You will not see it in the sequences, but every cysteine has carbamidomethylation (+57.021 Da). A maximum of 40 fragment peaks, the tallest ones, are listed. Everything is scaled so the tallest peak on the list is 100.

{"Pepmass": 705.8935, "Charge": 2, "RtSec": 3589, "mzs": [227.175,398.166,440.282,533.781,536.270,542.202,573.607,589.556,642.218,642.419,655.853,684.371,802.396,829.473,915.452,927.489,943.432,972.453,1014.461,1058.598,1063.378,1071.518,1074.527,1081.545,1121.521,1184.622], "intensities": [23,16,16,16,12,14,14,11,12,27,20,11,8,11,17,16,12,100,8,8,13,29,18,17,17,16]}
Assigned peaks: 227.175 b2, 536.270 y11(2+), 915.452 y9, 972.453 y10, 1071.518 y11, 1184.622 y12
Plausible peptides:
- LLLVGGGPEDEAIK (prob. 90%)
Formula: C63H107N15O21; Calculated monoisotopic mass: 1409.7766 Da; Precursor error: -2.9 ppm; Intensity explained: 41%; Bonds covered: 4 of 13; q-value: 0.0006; Measured neutral mass: 1409.772 Da

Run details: The peptides come from proteins digested with trypsin. Acquisition instrument: timsTOF Pro.